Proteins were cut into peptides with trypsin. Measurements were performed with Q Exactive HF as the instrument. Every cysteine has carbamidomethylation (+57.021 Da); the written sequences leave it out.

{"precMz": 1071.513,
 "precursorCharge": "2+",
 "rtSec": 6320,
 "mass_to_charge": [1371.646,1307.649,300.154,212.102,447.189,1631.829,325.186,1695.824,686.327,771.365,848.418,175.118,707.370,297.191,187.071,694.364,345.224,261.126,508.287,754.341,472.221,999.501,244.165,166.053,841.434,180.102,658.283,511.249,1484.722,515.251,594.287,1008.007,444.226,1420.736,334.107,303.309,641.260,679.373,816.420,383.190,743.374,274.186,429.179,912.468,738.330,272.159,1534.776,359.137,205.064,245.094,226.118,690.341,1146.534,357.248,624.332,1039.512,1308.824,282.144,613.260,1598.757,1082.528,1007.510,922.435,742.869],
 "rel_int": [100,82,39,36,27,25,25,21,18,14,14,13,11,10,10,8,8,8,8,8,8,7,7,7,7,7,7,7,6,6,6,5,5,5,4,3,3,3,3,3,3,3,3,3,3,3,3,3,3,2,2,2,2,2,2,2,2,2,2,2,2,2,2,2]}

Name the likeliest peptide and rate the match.
- GEIM(ox)PNIPQM(ox)SAFWYAVR	99%

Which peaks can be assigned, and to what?
1371.646 y11+ | 1307.649 y11-CH4SO+ | 300.154 b3+ | 212.102 int. PN | 447.189 b4+ | 1631.829 y14-CH4SO+ | 325.186 int. PNI | 1695.824 y14+ | 686.327 y11++ | 771.365 b7+ | 848.418 y14++ | 175.118 y1+ | 707.370 b7-CH4SO+ | 187.071 b2+ | 694.364 y5+ | 345.224 y3+ | 261.126 int. IM(ox) | 508.287 y4+ | 754.341 b7-NH3+ | 472.221 int. IM(ox)PN | 999.501 y8+ | 841.434 y6+ | 658.283 b6+ | 1484.722 y12+ | 594.287 b6-CH4SO+ | 1420.736 y12-CH4SO+ | 641.260 b6-NH3+ | 816.420 y14-CH4SO++ | 383.190 b4-CH4SO+ | 743.374 a7+ | 274.186 y2+ | 429.179 b4-H2O+ | 912.468 y7+ | 272.159 a3+ | 1534.776 y13-CH4SO+ | 359.137 int. M(ox)PN | 245.094 int. M(ox)P | 226.118 int. PQ | 1146.534 y9+ | 1039.512 parent-CH4SO++ | 282.144 b3-H2O+ | 742.869 y12++

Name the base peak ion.
The peak at m/z 1371.646 is y11+: the last 11 residues (PQMSAFWYAVR), charge 1+.

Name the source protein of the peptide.
Maltose/maltodextrin-binding periplasmic protein (malE, P0AEX9, Escherichia coli), residues 353 to 370.